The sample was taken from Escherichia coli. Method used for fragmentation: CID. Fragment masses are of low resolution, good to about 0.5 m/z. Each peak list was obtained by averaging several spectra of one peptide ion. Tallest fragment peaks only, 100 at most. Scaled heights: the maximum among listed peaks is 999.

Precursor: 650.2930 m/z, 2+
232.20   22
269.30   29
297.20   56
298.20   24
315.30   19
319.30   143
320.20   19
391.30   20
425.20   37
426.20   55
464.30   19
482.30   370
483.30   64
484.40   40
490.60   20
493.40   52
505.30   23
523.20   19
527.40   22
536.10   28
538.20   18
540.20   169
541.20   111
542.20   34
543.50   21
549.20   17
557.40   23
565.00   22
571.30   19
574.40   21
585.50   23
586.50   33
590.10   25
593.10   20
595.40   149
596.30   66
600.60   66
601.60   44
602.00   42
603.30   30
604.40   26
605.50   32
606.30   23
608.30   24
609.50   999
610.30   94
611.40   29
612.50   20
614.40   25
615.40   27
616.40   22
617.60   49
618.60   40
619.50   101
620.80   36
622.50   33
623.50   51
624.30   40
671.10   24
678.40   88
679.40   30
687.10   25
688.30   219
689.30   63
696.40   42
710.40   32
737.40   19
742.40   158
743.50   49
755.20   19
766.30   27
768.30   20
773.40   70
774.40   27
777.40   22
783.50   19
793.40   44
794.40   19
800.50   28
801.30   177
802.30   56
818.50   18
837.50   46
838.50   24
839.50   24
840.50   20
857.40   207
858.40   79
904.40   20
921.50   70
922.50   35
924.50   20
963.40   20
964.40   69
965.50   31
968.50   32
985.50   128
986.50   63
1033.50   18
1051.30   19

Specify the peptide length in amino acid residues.
Number of residues: 10.

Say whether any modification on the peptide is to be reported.
Yes (oxidation on M5).

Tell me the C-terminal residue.
It is arginine (R).

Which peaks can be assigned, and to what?
* 232.20 = y2
* 319.30 = y3
* 482.30 = y4
* 595.40 = y5
* 742.40 = y6
* 857.40 = y7
* 985.50 = y8
* 968.50 = y8-NH3
* 297.20 = b2-H2O
* 425.20 = b3-H2O
* 426.20 = b3-NH3
* 540.20 = b4-H2O
* 688.30 = b5-NH3
* 801.30 = b6-NH3
* 964.40 = b7-NH3
* 483.30 = y4 13C
* 596.30 = y5 13C
* 689.30 = b5-NH3 13C
* 743.50 = y6 13C
* 802.30 = b6-NH3 13C
* 858.40 = y7 13C
* 965.50 = b7-NH3 13C
* 986.50 = y8 13C

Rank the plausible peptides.
QWQDM[Oxidation]IYSGR
How sure: firm, 99%
Alternative assignments: none found

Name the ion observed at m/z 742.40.
It is y6 at m/z 742.40: the last 6 residues (MIYSGR), charge 1+.

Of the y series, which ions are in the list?
y2, y3, y4, y5, y6, y7 and y8.